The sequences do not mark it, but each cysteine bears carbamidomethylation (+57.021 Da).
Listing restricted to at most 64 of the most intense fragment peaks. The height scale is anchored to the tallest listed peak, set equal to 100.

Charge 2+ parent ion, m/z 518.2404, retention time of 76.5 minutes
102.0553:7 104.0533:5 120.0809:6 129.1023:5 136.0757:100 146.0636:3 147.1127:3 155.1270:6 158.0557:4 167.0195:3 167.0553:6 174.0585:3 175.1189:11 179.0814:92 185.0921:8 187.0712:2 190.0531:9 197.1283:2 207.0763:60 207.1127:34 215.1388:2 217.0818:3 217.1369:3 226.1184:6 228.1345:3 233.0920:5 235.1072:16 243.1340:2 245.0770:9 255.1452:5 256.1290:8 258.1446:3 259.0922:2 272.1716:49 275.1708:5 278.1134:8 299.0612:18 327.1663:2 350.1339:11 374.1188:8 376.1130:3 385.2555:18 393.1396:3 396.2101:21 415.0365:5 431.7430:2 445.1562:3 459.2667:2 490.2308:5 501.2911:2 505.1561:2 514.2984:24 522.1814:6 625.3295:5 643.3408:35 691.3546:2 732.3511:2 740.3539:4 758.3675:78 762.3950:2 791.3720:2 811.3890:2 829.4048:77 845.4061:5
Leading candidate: [Carbamyl]-YADEEIPR, 99%
Calculated monoisotopic mass: 1034.4669 Da | Precursor mass error: -0.6 ppm | Share of listed intensity explained: 73% | Protein match: Filamin-B (FLNB, O75369) | Position in protein: 1497-1504 | Organism: Homo sapiens | Precursor neutral mass: 1034.466 Da | Stretches of unproven order: none
Interpreted peaks: 175.1189 y1 +R, 272.1716 y2 +P, 385.2555 y3 +I, 514.2984 y4 +E, 643.3408 y5 +E, 758.3675 y6 +D, 829.4048 y7 +A, 207.0763 b1 +[Carbamyl]-Y, 278.1134 b2 +A, 393.1396 b3 +D, 522.1814 b4 +E, 255.1452 y2-NH3, 625.3295 y5-H2O, 740.3539 y6-H2O, 811.3890 y7-H2O, 179.0814 a1, 187.0712 AD internal, 215.1388 EI-CO internal, 217.0818 DE-CO internal, 243.1340 EI internal, 245.0770 DE internal, 259.0922 EE internal, 374.1188 DEE internal, 445.1562 ADEE internal, 102.0553 E immonium, 136.0757 Y immonium

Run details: The origin of the sample is Homo sapiens. The sample: material: cells; strain: 143B.TK- and its rho0 derivative (mixed); method: SILAC labelling, Q Exactive; silac mix: rho0 cells versus parental 143B.TK- cells. Proteins were proteolysed with trypsin. Spectra were acquired by HCD fragmentation.